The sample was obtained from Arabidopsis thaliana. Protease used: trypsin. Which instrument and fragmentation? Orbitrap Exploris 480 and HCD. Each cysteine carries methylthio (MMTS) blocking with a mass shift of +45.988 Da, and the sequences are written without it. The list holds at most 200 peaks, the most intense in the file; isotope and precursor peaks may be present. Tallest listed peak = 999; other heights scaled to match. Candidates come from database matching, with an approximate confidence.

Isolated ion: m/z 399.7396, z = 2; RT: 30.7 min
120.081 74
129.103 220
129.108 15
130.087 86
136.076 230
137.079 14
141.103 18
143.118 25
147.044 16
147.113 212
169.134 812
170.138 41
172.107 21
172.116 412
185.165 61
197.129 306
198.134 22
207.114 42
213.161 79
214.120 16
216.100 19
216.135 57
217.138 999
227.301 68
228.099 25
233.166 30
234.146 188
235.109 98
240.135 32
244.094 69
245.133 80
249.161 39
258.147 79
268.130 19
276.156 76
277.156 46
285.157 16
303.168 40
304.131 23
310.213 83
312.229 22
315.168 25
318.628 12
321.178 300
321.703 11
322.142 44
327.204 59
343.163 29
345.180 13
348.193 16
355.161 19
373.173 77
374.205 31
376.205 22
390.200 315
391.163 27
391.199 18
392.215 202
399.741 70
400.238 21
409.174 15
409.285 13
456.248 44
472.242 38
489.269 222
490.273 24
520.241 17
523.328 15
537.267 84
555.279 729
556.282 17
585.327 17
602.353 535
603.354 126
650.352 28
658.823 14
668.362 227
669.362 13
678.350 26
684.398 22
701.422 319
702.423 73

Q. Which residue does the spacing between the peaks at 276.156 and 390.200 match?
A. A gap of 114.044 fits asparagine (N), residue mass 114.043.

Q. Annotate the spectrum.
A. y1 147.113, y2 276.156, y3 390.200, y4 489.269, y5 602.353, y6 701.422, b2 197.129, b3 310.213, b4 409.285, b5 523.328, y1-H2O 129.103, y1-NH3 130.087, y2-H2O 258.147, y3-NH3 373.173, y4-NH3 472.242, y5-NH3 585.327, y6-NH3 684.398, a2 169.134, precursor++ 399.741, VIV internal 312.229, IVN internal 327.204, VNE internal 343.163, IVNE internal 456.248, a2 iso1 170.138, b2 iso1 198.134, y4 iso1 490.273, y5 iso1 603.354, y6 iso1 702.423

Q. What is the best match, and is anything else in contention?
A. PVIVNEK [0.99]

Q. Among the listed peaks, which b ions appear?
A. b2, b3, b4 and b5.

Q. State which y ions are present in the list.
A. y1, y2, y3, y4, y5 and y6.

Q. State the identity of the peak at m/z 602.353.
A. mz=602.353; ion=y5; description=the last 5 residues (IVNEK), charge 1+

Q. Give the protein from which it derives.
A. Protein NEDD1 (NEDD1, B3H5K9), residues 322 to 328 (other genes whose proteins hold it: 3).